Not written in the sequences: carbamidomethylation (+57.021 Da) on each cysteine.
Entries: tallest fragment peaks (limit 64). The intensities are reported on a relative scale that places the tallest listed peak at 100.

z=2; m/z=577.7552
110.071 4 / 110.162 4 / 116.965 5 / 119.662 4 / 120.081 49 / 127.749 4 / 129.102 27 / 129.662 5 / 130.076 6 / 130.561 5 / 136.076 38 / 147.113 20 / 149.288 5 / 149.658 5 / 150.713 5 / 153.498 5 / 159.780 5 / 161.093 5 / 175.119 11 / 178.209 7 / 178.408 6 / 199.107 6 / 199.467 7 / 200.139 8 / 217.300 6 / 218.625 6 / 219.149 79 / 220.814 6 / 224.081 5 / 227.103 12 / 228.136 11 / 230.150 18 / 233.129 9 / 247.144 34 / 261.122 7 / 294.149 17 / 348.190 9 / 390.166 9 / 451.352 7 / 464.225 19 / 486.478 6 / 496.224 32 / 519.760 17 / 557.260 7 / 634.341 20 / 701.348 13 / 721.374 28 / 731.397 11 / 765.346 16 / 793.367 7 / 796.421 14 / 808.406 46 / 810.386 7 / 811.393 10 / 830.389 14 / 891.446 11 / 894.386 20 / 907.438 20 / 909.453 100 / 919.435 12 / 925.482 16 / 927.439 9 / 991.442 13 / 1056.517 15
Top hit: YPELENDM[Oxidation]K
Match confidence: firm, 99%
Also possible: none found
Theoretical neutral mass: 1153.4961 Da; Bond coverage: 5 of 8; Protein's organism: Flavobacterium johnsoniae; Residues the ladder does not order: L4-D7
Assignments:
  136.08 imm(Y)
  496.22 y8 2+
  129.10 y1-H2O
  894.39 y7
  147.11 y1
  464.23 y8-CH4SO 2+
  230.15 y2-CH4SO
  294.15 y2
  765.35 y6
  830.39 y7-CH4SO
  991.44 y8
  701.35 y6-CH4SO
  390.17 b3
  927.44 y8-CH4SO
  233.13 a2
  261.12 b2

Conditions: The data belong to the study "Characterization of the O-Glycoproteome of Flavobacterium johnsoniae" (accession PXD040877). Species sampled: Flavobacterium johnsoniae UW101. Sample conditions: strain: UW101; extract: SDS-PAGE gel bands, trypsin digest. Proteolytic enzyme: trypsin. Measurements were performed with Orbitrap Fusion Lumos as the instrument.